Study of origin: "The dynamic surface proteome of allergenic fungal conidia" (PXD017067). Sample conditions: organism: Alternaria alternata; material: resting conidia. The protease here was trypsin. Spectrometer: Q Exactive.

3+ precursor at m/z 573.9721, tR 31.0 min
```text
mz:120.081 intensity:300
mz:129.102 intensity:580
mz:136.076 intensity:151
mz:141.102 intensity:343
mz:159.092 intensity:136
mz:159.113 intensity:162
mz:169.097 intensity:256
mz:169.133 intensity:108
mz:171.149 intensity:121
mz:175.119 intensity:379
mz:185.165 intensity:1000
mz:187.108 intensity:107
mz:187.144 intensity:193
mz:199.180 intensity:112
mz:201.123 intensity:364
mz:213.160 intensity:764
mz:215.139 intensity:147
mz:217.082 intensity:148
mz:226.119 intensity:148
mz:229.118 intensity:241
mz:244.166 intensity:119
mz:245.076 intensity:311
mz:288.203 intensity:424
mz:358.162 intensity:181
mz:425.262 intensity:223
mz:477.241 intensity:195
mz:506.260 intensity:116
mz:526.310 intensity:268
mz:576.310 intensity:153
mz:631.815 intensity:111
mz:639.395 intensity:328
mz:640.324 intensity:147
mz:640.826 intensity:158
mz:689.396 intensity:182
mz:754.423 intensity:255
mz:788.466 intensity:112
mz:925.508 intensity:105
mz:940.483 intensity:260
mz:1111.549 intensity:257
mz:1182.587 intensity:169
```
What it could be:
1. IVVEPAGNGEDLTHLR (confident)
Mods: none | Chemical formula: C74H122N22O25 | Theoretical neutral mass: 1718.8951 Da | Order not fixed by the main ion series: I1-V2, V3-E4, G7-N8, G9-E10
Annotation: [(141.102, "int(PA-CO)"), (169.097, "int(PA)"), (175.119, "y1"), (185.165, "a2"), (187.144, "int(LT-CO)"), (201.123, "int(VE-CO)"), (213.160, "b2"), (215.139, "int(LT)"), (217.082, "int(ED-CO)"), (226.119, "int(PAG)"), (229.118, "int(VE)"), (245.076, "int(ED)"), (288.203, "y2"), (358.162, "int(EDL)"), (425.262, "y3"), (526.310, "y4"), (631.815, "y12-NH3²⁺"), (639.395, "y5"), (640.324, "y12²⁺"), (640.826, "y12²⁺ isotope"), (754.423, "y6"), (940.483, "y8"), (1111.549, "y10"), (1182.587, "y11")]